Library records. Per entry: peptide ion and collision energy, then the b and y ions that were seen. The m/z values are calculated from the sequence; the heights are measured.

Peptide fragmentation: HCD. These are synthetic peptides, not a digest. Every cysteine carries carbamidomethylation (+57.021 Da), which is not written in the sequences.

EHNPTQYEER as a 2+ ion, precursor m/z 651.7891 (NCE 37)
175.119, 184 (y1)
267.109, 761 (b2)
304.162, 192 (y2)
381.152, 250 (b3)
433.204, 43 (y3)
461.717, 28 (y7++)
579.252, 27 (b5)
587.268, 17 (y9++)
596.267, 97 (y4)
707.311, 49 (b6)
724.326, 98 (y5)
825.374, 99 (y6)
922.427, 1000 (y7)
1036.469, 481 (y8)

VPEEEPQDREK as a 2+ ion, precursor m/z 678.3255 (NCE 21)
147.113, 30 (y1)
197.128, 58 (b2)
276.155, 26 (y2)
326.171, 50 (b3)
432.257, 180 (y3)
455.214, 84 (b4)
515.744, 45 (y8++)
580.265, 233 (y9++)
584.256, 212 (b5)
605.273, 39 (b10++)
628.791, 1000 (y10++)
772.395, 273 (y6)
901.437, 107 (y7)
924.395, 136 (b8)
1030.480, 51 (y8)
1159.523, 109 (y9)
1209.538, 45 (b10)

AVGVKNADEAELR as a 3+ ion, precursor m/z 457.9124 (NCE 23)
171.113, 182 (b2)
175.119, 14 (y1)
228.134, 17 (b3)
244.645, 8 (y4++)
288.203, 40 (y2)
327.203, 10 (b4)
378.206, 10 (b8++)
402.198, 5 (y7++)
417.246, 49 (y3)
442.727, 39 (b9++)
478.246, 8 (b10++)
488.283, 75 (y4)
523.267, 77 (y9++)
569.341, 9 (b6)
572.801, 25 (y10++)
601.312, 1000 (y11++)
617.325, 47 (y5)
650.846, 31 (y12++)
732.352, 10 (y6)
755.405, 20 (b8)
884.447, 9 (b9)
917.432, 24 (y8)

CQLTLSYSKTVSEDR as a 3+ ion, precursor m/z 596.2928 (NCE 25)
175.119, 80 (y1)
289.096, 385 (b2)
290.146, 78 (y2)
353.672, 9 (y6++)
402.181, 138 (b3)
417.719, 43 (y7++)
419.188, 26 (y3)
461.235, 55 (y8++)
503.228, 35 (b4)
506.221, 196 (y4)
541.271, 16 (b9++)
542.767, 62 (y9++)
586.283, 220 (y10++)
591.795, 27 (b10++)
605.289, 128 (y5)
616.312, 11 (b5)
642.825, 232 (y11++)
684.845, 39 (b12++)
693.349, 623 (y12++)
703.344, 17 (b6)
706.337, 246 (y6)
749.366, 13 (b13++)
749.891, 1000 (y13++)
813.920, 61 (y14++)
834.432, 45 (y7)
921.464, 57 (y8)
953.440, 14 (b8)
1084.527, 20 (y9)
1171.559, 29 (y10)

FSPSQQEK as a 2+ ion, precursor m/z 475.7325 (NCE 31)
147.113, 83 (y1)
235.108, 210 (b2)
276.155, 14 (y2)
358.682, 1000 (y6++)
402.198, 55 (y7++)
404.214, 69 (y3)
532.273, 84 (y4)
619.305, 352 (y5)
716.357, 706 (y6)
803.389, 84 (y7)

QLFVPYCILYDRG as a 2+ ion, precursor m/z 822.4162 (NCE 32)
232.140, 120 (y2)
242.150, 275 (b2)
347.167, 126 (y3)
389.218, 365 (b3)
578.776, 66 (y9++)
623.315, 59 (y5)
736.399, 30 (y6)
748.403, 65 (b6)
896.429, 81 (y7)
1059.493, 34 (y8)
1156.546, 1000 (y9)
1255.614, 125 (y10)
1402.682, 112 (y11)

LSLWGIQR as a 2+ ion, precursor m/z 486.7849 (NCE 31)
175.119, 113 (y1)
201.123, 199 (b2)
303.178, 59 (y2)
314.207, 17 (b3)
330.185, 45 (y5++)
386.727, 26 (y6++)
416.262, 60 (y3)
473.283, 880 (y4)
500.287, 32 (b4)
557.308, 13 (b5)
659.362, 1000 (y5)
772.446, 405 (y6)
859.478, 464 (y7)

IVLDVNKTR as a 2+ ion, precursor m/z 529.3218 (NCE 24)
175.119, 49 (y1)
213.160, 469 (b2)
276.167, 27 (y2)
326.244, 47 (b3)
366.704, 27 (y6++)
404.262, 16 (y3)
423.246, 853 (y7++)
441.271, 56 (b4)
472.780, 376 (y8++)
518.305, 119 (y4)
540.339, 18 (b5)
617.373, 149 (y5)
732.400, 361 (y6)
845.484, 1000 (y7)
944.552, 56 (y8)